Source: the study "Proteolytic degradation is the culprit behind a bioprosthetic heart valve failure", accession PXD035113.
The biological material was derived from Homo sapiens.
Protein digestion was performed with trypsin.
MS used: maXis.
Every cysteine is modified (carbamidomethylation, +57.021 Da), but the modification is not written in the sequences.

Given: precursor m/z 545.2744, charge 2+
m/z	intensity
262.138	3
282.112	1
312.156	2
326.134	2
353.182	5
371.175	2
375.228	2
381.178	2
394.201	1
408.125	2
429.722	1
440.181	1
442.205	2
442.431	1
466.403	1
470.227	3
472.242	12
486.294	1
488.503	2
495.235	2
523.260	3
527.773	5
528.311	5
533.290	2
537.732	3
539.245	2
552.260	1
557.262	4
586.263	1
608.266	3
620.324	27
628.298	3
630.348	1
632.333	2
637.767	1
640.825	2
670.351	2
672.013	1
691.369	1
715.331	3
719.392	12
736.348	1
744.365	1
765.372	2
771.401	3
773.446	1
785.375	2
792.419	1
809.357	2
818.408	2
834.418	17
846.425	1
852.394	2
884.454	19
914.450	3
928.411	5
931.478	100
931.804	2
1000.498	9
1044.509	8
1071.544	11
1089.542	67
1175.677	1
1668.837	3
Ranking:
1. GTPDVSSALDK, confident
Mods: none | Monoisotopic mass: 1088.5350 Da | Intensity explained: 62% | Bond coverage: 7 of 10 | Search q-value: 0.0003 | Protein's organism: Homo sapiens | Neutral mass: 1088.534 Da | Specificity: one end was not made by the enzyme | Order taken from the database: G1-T2, S7-A8, D10-K11
Fragment ions: {"y2": 262.138, "internal-PDV": 312.156, "y3": 375.228, "b5": 470.227, "y5": 533.290, "b6-H2O": 539.245, "b6": 557.262, "y6": 620.324, "b8": 715.331, "y7": 719.392, "y8": 834.418, "y9-NH3": 914.450, "y9": 931.478, "prec": 1089.542}